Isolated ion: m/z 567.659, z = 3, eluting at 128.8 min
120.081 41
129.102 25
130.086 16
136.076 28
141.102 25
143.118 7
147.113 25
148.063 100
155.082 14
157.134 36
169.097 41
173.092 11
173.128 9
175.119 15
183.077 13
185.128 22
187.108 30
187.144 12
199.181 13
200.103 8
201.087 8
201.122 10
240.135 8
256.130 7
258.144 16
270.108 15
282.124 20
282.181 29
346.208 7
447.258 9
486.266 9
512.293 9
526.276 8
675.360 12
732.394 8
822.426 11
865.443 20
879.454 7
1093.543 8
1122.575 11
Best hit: IAPALIAK(cm)GFDVTAQK (medium)
Precursor neutral mass: 1699.955 Da
Annotated peaks: 147.113 y1; 346.208 y3; 447.258 y4; 865.443 y8; 526.276 y9 2+; 1122.575 y10; 185.128 b2; 282.181 b3; 129.102 y1-H2O; 130.086 y1-NH3; 258.144 y2-NH3; 512.293 b10-NH3 2+; 157.134 a2; 240.135 internal APA; 120.081 immonium F

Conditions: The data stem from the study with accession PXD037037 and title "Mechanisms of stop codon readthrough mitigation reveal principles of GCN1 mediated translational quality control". The study covers Caenorhabditis elegans and Homo sapiens. Digested with trypsin. Precursors were fragmented using HCD; instrument: Q Exactive HF.